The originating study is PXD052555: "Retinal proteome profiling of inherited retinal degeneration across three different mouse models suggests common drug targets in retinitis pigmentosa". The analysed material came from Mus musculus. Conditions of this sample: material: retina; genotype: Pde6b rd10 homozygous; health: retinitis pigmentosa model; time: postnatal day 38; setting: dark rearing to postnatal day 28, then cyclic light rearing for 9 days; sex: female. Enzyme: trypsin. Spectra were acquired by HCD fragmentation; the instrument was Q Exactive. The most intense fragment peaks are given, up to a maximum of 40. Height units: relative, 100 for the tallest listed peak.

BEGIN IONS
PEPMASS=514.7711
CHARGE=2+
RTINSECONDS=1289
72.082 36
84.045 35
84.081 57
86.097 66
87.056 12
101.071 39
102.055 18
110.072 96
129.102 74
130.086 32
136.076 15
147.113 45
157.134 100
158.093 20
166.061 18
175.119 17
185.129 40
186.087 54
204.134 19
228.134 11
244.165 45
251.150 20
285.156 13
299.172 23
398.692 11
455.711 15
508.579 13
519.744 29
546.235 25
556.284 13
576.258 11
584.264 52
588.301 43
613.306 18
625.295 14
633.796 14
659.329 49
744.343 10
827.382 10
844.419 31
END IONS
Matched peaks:
| m/z | ion |
|---|---|
| 147.113 | y1 |
| 244.165 | y2 |
| 588.301 | y6 |
| 844.419 | y9 |
| 185.129 | b2 |
| 299.172 | b3 |
| 129.102 | y1-H2O |
| 130.086 | y1-NH3 |
| 827.382 | y9-NH3 |
| 157.134 | a2 |
| 84.045 | E-H2O immonium |
| 84.081 | K-NH3 immonium |
| 86.097 | L/I immonium |
| 87.056 | N immonium |
| 102.055 | E immonium |
Top hit: AINAAGASEPK
Estimated probability: 99%
PTMs: none
Precursor error: -2.1 ppm
Explained intensity: 50%
Bonds covered: 5 of 10
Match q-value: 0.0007
From protein: Myosin-binding protein C, slow-type (Mybpc1, A0A571BEN1)